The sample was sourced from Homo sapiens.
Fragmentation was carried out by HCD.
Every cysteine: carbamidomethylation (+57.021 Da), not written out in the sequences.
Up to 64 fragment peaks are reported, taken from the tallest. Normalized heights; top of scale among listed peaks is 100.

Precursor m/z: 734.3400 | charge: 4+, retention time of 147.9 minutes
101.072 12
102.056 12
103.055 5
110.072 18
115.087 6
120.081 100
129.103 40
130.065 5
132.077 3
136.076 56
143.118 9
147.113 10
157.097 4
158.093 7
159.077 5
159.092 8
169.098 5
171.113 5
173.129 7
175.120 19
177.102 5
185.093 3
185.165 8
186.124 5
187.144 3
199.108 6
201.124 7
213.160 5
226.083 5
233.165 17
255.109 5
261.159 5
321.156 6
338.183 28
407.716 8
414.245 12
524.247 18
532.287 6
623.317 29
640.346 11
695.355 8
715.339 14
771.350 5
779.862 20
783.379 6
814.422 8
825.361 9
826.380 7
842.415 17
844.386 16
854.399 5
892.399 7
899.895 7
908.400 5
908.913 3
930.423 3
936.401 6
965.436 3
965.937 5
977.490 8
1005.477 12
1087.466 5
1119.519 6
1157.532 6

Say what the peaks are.
175.120 y1+
338.183 y2+
524.247 y4+
623.317 y5+
825.361 y7+
1087.466 y9+
715.339 y12++
779.862 y13++
844.386 y14++
908.400 y15++
965.436 y16++
261.159 b2+
532.287 b4+
695.355 b5+
842.415 b6+
1005.477 b7+
1119.519 b8+
771.350 b18+++
158.093 y1-NH3+
321.156 y2-NH3+
899.895 y15-NH3++
233.165 a2+
814.422 a6+
977.490 a7+
129.103 internal VG-CO
157.097 internal VG
101.072 immonium Q
102.056 immonium E
120.081 immonium F
136.076 immonium Y
965.937 y16++ iso1

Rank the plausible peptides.
FLDRYFYNQEESVRFDSDVGEYR
Conf.: 99%